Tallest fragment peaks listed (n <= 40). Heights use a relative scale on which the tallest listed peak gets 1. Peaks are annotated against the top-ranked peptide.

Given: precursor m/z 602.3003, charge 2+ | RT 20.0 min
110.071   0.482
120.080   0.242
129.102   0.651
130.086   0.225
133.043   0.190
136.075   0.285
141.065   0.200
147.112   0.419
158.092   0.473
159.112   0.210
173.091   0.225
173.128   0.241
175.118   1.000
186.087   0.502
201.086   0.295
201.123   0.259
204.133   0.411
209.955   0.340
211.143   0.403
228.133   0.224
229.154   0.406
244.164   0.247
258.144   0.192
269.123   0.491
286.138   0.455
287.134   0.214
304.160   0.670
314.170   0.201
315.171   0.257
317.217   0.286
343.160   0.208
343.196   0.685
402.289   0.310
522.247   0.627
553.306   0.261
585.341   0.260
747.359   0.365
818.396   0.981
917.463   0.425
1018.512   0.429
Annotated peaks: 175.118: y1 | 304.160: y2 | 747.359: y6 | 818.396: y7 | 917.463: y8 | 1018.512: y9 | 186.087: b2 | 287.134: b3 | 269.123: b3-H2O | 158.092: a2 | 343.196: int(ATVA)
Peptide candidates:
  NATVANTIDER: 0.99
Mass error: -2.6 ppm | Explained intensity: 41% | Precursor neutral mass: 1202.586 Da | Order taken from the database: N1-A2, N6-D9

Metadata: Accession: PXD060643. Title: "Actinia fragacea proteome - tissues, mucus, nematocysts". Sampled organism(s): Actinia fragacea. Sample details: extract: SDT buffer protein extract, trypsin digest. Enzymatic digestion was performed using trypsin. Instrument used: Q Exactive HF.